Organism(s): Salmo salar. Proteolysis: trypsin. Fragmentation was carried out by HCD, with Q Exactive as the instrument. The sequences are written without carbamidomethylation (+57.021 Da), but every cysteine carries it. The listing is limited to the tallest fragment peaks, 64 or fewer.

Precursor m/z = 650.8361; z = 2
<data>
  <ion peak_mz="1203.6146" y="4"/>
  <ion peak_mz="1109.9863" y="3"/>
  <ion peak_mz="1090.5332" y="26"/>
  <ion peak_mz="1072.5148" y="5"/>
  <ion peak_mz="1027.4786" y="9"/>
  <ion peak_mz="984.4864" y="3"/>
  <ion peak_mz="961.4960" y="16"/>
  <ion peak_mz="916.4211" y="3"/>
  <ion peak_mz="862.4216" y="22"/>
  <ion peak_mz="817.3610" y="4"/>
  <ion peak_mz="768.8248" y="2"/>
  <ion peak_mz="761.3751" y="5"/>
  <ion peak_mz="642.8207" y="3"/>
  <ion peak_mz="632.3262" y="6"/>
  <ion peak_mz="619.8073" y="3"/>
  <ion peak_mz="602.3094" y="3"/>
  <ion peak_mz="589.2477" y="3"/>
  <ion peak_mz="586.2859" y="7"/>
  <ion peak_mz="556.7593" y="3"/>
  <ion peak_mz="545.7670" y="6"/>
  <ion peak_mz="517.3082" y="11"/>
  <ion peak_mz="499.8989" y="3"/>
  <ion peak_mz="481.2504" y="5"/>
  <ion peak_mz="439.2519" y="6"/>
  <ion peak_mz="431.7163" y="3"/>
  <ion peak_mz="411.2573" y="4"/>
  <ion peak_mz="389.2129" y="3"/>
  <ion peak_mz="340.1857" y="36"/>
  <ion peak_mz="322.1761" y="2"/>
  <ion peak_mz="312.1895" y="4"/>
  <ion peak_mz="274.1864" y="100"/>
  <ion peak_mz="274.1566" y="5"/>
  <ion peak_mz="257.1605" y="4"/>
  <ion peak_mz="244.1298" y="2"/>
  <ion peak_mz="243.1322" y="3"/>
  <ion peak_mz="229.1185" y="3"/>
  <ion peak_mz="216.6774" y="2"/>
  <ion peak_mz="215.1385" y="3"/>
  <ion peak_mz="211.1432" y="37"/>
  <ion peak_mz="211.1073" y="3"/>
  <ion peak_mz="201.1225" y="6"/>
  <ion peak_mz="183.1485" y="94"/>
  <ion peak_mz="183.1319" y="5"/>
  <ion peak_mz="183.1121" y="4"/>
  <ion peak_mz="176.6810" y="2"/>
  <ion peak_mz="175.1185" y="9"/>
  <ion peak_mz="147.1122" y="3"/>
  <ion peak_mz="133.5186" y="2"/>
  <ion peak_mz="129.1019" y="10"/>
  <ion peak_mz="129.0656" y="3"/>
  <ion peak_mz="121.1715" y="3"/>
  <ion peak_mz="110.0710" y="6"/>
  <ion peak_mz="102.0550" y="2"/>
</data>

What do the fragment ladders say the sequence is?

Precursor neutral mass is 1299.658 Da (m/z 650.8361, charge state 2+).

y series, C-terminal residue first, counted from water plus a proton (19.018):
y1 175.1185: +156.1007 = R
y2 274.1864: +99.0679 = V
y3 389.2129: +115.0265 = D
y4 517.3082: +128.0953 = K
y5 632.3262: +115.0180 = D
y6 761.3751: +129.0489 = E
y7 862.4216: +101.0465 = T
y8 961.4960: +99.0744 = V
y9 1090.5332: +129.0372 = E
y10 1203.6146: +113.0814 = L/I
Intact peptide (MH+) less the final y ion: 97.05 = P

Here is the b series, read from the N-terminus and starting from a proton (1.007):
b2 211.1432: +210.1359 = possibly L/I + P
b3 340.1857: +129.0425 = E
b4 439.2519: +99.0662 = V
b? 1027.4786: +588.2267 = residues left unassigned
Taking water and the last b ion from MH+ leaves 255.18 = possibly R + V

The peptide in the match is PIEVTEDKDVR, at 1299.667 Da by calculation. Telling L from I takes more than these masses.

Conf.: 0.99
Marked peaks: Imm-E = 102.0550, y1 = 175.1185, int. VT-H2O = 183.1121, a2 = 183.1485, int. VT = 201.1225, int. EV-H2O = 211.1073, b2 = 211.1432, int. IE-CO = 215.1385, int. EV = 229.1185, int. IE = 243.1322, int. DK = 244.1298, y2-NH3 = 257.1605, y2 = 274.1864, a3 = 312.1895, b3-H2O = 322.1761, b3 = 340.1857, y3 = 389.2129, a4 = 411.2573, y7^2+ = 431.7163, b4 = 439.2519, y8^2+ = 481.2504, y4 = 517.3082, y9^2+ = 545.7670, y10^2+ = 602.3094, y5 = 632.3262, y6 = 761.3751, y7 = 862.4216, y8 = 961.4960, b9 = 1027.4786, y9-H2O = 1072.5148, y9 = 1090.5332, y10 = 1203.6146